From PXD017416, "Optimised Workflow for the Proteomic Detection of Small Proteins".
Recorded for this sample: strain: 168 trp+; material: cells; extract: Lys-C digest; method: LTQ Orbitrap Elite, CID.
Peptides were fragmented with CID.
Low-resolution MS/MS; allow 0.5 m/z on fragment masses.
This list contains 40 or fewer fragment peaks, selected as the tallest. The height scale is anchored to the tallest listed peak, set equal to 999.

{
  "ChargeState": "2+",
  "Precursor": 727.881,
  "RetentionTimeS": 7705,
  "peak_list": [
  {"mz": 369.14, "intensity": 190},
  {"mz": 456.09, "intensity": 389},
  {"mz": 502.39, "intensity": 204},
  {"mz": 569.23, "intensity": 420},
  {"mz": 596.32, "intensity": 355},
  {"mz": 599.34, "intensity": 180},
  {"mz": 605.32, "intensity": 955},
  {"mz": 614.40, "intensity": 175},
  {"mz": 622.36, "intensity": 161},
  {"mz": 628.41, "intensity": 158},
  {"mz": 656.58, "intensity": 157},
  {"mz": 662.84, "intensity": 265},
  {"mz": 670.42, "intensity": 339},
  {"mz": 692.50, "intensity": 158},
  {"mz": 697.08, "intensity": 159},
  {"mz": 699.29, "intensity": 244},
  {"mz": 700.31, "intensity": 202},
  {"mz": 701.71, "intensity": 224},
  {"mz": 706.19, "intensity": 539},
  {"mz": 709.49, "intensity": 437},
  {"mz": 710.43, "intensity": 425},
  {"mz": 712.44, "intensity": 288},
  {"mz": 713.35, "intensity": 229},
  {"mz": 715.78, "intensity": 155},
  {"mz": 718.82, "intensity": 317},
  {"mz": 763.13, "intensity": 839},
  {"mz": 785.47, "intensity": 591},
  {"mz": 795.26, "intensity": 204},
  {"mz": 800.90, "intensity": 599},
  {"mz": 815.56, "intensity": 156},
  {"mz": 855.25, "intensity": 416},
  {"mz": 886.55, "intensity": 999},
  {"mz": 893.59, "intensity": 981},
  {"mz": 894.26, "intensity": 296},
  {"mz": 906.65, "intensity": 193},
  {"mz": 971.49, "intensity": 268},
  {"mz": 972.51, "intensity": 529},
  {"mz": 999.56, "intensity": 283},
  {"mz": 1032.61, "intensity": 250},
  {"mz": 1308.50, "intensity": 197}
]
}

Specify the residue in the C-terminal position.
Lysine, i.e. K.

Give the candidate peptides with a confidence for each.
(carb)-SDPLLTYQAYLK [85%]

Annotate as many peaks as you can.
569.23	b5
605.32	y10 2+ or y5-NH3
622.36	y5
662.84	y11 2+
670.42	b6
718.82	prec-H2O 2+
785.47	y6
886.55	y7
999.56	y8
1032.61	b9

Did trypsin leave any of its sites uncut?
The peptide contains none.

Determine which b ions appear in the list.
b5, b6 and b9.